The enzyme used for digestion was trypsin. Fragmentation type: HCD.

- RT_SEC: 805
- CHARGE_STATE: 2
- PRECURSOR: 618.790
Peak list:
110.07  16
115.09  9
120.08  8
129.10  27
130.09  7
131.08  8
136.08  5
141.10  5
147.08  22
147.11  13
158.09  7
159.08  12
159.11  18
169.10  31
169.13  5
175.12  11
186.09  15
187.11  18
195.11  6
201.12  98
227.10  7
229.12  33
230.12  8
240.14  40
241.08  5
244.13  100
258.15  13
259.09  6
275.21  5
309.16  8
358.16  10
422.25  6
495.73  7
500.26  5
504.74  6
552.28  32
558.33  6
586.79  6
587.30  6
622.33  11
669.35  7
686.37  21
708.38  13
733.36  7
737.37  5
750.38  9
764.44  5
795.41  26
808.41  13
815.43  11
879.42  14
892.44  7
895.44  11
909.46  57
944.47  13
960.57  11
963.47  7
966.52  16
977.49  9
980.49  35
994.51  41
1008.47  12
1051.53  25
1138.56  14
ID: DLEEQAEM(ox)KK, high; alternatively DIEEQAEM(ox)KK, very low
The sequence fits with Ile and with Leu.
PTMs: oxidation on M8; Molecular formula: C50H85N13O21S; Explained intensity: 32%; Bond coverage: 7 of 9; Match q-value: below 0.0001; Measured neutral mass: 1235.565 Da
Interpreted peaks for the first candidate: 129.10: y1-H2O, 130.09: y1-NH3, 147.11: y1, 201.12: a2, 229.12: b2, 275.21: y2, 358.16: b3, 422.25: y3, 495.73: y8-H2O++, 504.74: y8++, 552.28: y9-H2O++, 586.79: precursor-CH4SO++, 587.30: precursor-CH4SO++ iso1, 622.33: y5, 733.36: y6-NH3, 750.38: y6, 815.43: y7-CH4SO, 879.42: y7, 944.47: y8-CH4SO, 1008.47: y8
Probably mixed in: VSAANSRPPNPQ (2+), giving 147.08: y1, 187.11: b2, 244.13: y2, 258.15: b3, 708.38: y6, 795.41: y7, 909.46: y8, 980.49: y9, 994.51: b10, 1051.53: y10, 1138.56: y11